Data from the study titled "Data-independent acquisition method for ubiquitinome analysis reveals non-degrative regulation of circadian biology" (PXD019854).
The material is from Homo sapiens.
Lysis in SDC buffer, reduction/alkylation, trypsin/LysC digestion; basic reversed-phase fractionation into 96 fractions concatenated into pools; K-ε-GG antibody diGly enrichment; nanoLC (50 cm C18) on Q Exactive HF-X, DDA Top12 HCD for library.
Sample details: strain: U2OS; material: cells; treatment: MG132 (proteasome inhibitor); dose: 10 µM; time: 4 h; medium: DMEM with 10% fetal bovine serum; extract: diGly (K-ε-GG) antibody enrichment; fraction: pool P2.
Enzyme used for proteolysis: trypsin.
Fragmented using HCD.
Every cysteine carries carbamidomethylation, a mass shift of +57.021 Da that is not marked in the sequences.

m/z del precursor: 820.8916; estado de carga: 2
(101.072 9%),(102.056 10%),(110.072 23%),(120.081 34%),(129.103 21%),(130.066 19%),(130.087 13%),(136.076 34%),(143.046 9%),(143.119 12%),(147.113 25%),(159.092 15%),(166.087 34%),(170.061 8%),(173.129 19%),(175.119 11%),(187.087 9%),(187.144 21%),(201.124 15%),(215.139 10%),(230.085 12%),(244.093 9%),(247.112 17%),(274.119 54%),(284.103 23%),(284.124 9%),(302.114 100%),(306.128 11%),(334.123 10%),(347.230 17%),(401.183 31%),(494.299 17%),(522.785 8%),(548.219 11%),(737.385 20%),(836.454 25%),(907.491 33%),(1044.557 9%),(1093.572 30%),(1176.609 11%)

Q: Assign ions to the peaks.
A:
  147.113 y1 +K
  347.230 y3 +SL
  494.299 y4 +F
  737.385 y6 +NE
  836.454 y7 +V
  907.491 y8 +A
  1093.572 y9 +W
  302.114 b2 +DW
  401.183 b3 +V
  548.219 b4 +M[Oxidation]
  129.103 y1-H2O
  130.087 y1-NH3
  1176.609 y10-CH4SO
  284.103 b2-H2O
  274.119 a2
  173.129 int(SL-CO)
  201.124 int(SL)
  244.093 int(NE)
  247.112 int(VM[Oxidation])
  306.128 int(M[Oxidation]W-CO)
  334.123 int(M[Oxidation]W)
  102.056 E immonium
  120.081 F immonium
  159.092 W immonium

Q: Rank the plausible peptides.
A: DWVM[Oxidation]WAVNEFSLK
Certainty: confident
Competing matches: -

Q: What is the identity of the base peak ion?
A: The signal at m/z 302.114 corresponds to b2, namely the first 2 residues (DW), charge 1+.

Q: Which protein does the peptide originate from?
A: Protein C-ets-1 (ETS1, P14921), residues 79 to 91.